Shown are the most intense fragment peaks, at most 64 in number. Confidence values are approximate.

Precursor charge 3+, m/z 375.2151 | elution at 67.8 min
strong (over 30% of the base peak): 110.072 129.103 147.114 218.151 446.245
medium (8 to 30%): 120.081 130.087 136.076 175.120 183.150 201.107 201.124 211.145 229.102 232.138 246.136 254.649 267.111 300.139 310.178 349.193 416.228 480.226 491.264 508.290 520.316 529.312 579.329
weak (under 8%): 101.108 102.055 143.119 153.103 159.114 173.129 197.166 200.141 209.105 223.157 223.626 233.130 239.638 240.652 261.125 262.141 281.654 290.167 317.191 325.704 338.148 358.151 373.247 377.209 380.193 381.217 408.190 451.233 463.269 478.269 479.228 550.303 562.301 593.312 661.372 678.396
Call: KLEHAVPMAK (0.99)
Modifications: none
Formula: C50H86N14O13S
Precursor error: +1.4 ppm
Cleavages seen: 7 of 9
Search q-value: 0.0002
Order taken from the database: K1-E3
Peak labels:
147.114  y1 +K
218.151  y2 +A
349.193  y3 +M
446.245  y4 +P
223.626  y4++
377.209  y7++ +HAV
508.290  b4
254.649  b4++
579.329  b5 +A
290.167  b5++
678.396  b6 +V
129.103  y1-H2O
130.087  y1-NH3
200.141  y2-H2O
201.124  y2-NH3
491.264  b4-NH3
246.136  b4-NH3++
562.301  b5-NH3
281.654  b5-NH3++
661.372  b6-NH3
101.108  a1
201.107  PM-CO internal
209.105  HA internal
229.102  PM internal
267.111  EH internal
300.139  PMA internal
338.148  EHA internal
380.193  LEH internal
451.233  LEHA internal
102.055  immonium E
110.072  immonium H

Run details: Sample conditions: organism: human gut metagenome; material: feces; clinical group: healthy. Proteolytic enzyme: trypsin. Run on orbitrap, fragmented with HCD.